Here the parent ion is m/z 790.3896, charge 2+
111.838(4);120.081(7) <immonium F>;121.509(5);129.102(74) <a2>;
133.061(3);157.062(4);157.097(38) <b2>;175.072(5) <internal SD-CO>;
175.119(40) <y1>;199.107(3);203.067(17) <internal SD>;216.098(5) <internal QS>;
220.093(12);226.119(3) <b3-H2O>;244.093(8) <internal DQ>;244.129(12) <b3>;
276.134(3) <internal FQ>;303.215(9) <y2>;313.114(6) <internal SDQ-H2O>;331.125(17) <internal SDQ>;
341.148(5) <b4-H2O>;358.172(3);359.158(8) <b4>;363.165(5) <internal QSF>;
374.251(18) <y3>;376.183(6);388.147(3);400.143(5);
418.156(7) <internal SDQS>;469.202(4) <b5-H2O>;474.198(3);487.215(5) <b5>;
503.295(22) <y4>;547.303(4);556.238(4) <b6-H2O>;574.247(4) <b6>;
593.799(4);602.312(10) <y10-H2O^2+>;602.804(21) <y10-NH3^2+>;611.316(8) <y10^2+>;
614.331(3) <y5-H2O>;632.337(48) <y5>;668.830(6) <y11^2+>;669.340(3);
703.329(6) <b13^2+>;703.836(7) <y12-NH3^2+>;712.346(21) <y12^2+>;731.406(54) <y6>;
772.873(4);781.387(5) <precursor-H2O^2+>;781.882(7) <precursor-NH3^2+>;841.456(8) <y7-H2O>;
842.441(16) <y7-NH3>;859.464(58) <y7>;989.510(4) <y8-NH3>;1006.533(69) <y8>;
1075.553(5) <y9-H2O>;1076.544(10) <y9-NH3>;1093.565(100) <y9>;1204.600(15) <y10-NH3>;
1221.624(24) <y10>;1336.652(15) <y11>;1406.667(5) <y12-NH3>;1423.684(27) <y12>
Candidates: {"GVSDQSFQVEEAKR": "very strong, 99%"}
Modifications: none
Formula: C66H106N20O25
Calculated mass: 1578.7638 Da
Mass error: +0.5 ppm
Explained intensity: 93%
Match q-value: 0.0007
From protein: Laminin subunit gamma-2 (LAMC2, Q13753)
Residues: 860-873
Cleavage: one end was not made by the enzyme
Order not shown by the fragments: G1-V2

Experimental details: Sample origin: Homo sapiens. The protease here was trypsin. Mass spectrometer: Q Exactive HF.